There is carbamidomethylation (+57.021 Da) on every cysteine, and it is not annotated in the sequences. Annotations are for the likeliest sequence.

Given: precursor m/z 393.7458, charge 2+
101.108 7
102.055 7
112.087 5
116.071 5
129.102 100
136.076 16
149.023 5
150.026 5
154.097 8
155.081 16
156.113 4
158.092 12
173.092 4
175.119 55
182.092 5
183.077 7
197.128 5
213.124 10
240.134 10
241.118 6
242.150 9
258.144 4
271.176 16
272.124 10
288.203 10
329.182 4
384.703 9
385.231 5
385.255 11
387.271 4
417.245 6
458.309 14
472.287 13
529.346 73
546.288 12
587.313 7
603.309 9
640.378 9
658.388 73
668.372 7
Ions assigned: 101.108 (a1); 102.055 (imm E); 112.087 (imm R-NH3); 158.092 (y1-NH3); 175.119 (y1); 240.134 (b2-H2O); 241.118 (b2-NH3); 242.150 (internal AAV); 258.144 (b2); 271.176 (y2-NH3); 272.124 (internal EAA); 288.203 (y2); 329.182 (b3); 385.231 (p-NH3²⁺); 387.271 (y3); 458.309 (y4); 529.346 (y5); 640.378 (y6-H2O); 658.388 (y6)
Interpretation: KEAAVLR (very high)
Molecular formula: C34H63N11O10; Calculated mass: 785.4759 Da; Precursor mass error: +1.4 ppm; Matched intensity: 56%; Backbone bonds with an ion: 6 of 6; Precursor neutral mass: 785.477 Da

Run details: Species sampled: Synechococcus elongatus PCC 7942 = FACHB-805. Sample conditions: strain: PCC 7942; material: isolated thylakoid membranes; genotype: wild type; medium: BG11; treatment: growth light (40 µmol photons m-2 s-1); time: 14 days. The peptides come from proteins digested with trypsin. What were the spectra measured on? Q Exactive.